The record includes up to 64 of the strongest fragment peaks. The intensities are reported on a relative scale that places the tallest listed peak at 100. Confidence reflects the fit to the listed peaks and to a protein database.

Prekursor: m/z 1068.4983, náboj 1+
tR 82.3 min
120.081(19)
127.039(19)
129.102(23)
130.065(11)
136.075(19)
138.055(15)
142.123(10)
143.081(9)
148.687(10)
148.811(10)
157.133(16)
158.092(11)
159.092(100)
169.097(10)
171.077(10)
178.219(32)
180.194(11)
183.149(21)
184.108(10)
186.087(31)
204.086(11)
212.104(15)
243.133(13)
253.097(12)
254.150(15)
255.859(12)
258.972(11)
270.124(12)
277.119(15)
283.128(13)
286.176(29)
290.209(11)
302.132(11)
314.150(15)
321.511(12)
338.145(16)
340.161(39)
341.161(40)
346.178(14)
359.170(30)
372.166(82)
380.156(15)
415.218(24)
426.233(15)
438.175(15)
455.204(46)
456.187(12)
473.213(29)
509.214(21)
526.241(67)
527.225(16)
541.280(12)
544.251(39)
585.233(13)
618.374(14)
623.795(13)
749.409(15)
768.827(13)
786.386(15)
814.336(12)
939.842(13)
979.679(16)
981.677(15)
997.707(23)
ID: NAWTALETY (very high, 99%)
Elemental formula: C49H69N11O16
Monoisotopic mass: 1067.4924 Da
Intensity explained: 45%
Backbone bonds with an ion: 5 of 8
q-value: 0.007
Neutral mass: 1067.491 Da
Order taken from the database: N1-A2, L6-E7, T8-Y9
What each peak is: 283.128 = y2, 186.087 = b2, 372.166 = b3, 473.213 = b4, 544.251 = b5, 455.204 = b4-H2O, 456.187 = b4-NH3, 526.241 = b5-H2O, 527.225 = b5-NH3, 158.092 = a2, 286.176 = internal TAL, 341.161 = internal AWT-H2O, 359.170 = internal AWT, 415.218 = internal TALE, 136.075 = imm Y, 159.092 = imm W

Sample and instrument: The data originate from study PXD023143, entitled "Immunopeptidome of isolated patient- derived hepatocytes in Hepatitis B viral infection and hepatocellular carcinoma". Organism: Homo sapiens. Recorded for this sample: extract: HLA-I bound peptides (immunoprecipitation). No protease was used to prepare these peptides. The instrument in this experiment was Orbitrap Fusion Lumos; ions were fragmented by HCD.